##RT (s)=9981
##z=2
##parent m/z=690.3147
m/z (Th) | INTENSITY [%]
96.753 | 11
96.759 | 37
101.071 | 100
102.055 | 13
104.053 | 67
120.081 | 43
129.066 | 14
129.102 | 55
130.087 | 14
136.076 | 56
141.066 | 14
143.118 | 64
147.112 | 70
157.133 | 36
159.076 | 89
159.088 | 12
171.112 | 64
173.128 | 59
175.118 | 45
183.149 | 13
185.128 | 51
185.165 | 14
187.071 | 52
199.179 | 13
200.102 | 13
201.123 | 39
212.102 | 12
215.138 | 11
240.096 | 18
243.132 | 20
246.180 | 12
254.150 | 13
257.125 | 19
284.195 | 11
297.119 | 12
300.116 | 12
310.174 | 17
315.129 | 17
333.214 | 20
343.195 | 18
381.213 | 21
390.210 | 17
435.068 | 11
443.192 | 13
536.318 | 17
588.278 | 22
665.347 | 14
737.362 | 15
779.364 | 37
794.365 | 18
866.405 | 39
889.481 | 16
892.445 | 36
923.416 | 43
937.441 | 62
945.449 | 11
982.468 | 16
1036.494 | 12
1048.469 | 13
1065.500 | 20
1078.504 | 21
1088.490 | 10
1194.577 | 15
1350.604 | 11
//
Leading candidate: DAQQAESWMSVK
Reliability: 99%
Not ruled out: none
Formula: C58H90N16O21S; Error: -2.8 ppm; Backbone bonds with an ion: 8 of 11; Source protein: SH3 domain-containing protein (TRIADDRAFT_59818, B3S6I6); Position in protein: 1401-1412
Interpreted peaks:
101.071	Imm-Q
102.055	Imm-E
104.053	Imm-M
129.102	y(1)-H2O
130.087	y(1)-NH3
147.112	y(1)
159.076	a(2)
187.071	b(2)
246.180	y(2)
297.119	b(3)-H2O
315.129	b(3)
333.214	y(3)
443.192	b(4)
588.278	y(10)-H2O(2+)
737.362	y(6)
866.405	y(7)
937.441	y(8)
1048.469	y(9)-NH3
1065.500	y(9)

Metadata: The sample was obtained from Trichoplax sp. H2. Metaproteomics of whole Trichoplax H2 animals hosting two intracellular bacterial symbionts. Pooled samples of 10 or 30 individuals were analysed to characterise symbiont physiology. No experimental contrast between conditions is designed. Experimental condition: material: whole animals. Digestion protease: trypsin. For these measurements the instrument was Q Exactive and fragmentation was done by HCD.